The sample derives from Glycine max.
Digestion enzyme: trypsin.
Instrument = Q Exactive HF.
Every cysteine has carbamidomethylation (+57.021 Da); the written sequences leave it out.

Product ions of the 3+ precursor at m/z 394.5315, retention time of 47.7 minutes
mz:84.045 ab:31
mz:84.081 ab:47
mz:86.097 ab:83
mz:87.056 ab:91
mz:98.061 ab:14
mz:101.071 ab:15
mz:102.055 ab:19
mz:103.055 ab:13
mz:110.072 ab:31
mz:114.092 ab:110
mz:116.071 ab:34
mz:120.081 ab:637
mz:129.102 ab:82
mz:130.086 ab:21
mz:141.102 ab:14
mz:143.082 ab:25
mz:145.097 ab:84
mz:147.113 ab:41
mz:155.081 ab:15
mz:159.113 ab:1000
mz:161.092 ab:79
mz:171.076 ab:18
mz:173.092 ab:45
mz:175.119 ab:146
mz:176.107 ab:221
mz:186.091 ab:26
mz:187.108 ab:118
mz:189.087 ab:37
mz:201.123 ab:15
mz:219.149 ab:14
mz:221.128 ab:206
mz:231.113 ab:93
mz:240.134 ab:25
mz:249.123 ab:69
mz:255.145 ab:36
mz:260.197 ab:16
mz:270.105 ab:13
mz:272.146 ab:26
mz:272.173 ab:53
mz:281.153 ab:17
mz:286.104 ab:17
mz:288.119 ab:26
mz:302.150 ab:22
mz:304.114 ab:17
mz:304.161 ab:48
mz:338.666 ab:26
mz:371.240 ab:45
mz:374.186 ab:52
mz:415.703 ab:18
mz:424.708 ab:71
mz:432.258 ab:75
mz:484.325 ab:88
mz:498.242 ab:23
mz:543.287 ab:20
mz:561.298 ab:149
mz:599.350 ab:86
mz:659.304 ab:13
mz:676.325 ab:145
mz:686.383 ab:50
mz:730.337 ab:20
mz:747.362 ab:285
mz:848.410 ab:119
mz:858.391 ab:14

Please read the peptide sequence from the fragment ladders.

Precursor: m/z 394.5315; charge: 3+; neutral mass: 1180.573 Da.

Here is the y series, read from the C-terminus and starting from water plus a proton (19.018):
y1 175.119: +156.101 = R
y2 304.161: +129.042 = E
y3 432.258: +128.097 = K
y4 561.298: +129.040 = E
y5 676.325: +115.027 = D
y6 747.362: +71.037 = A
y7 848.410: +101.048 = T
End of the y ladder to MH+: 333.17 = unidentified residues

From these steps alone: [333.17]TADEKER.

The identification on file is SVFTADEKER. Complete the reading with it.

333.17 Da is SVF, whose residues add up to 333.169.
Total: 1180.572 Da calculated, 1180.573 Da from the precursor.

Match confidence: almost certain
Fragment assignments: 84.045 immonium E-18 | 84.081 immonium K-17 | 102.055 immonium E | 120.081 immonium F | 145.097 internal-TA-28 | 155.081 internal-TA-18 | 159.113 a2 | 173.092 internal-TA | 175.119 y1 | 187.108 b2 | 221.128 internal-FT-28 | 231.113 internal-FT-18 | 249.123 internal-FT | 272.146 y4-18(2+) | 281.153 y4(2+) | 288.119 internal-TAD | 304.161 y2 | 338.666 y5(2+) | 374.186 y6(2+) | 415.703 y7-18(2+) | 424.708 y7(2+) | 432.258 y3 | 498.242 y8(2+) | 543.287 y4-18 | 561.298 y4 | 659.304 y5-17 | 676.325 y5 | 730.337 y6-17 | 747.362 y6 | 848.410 y7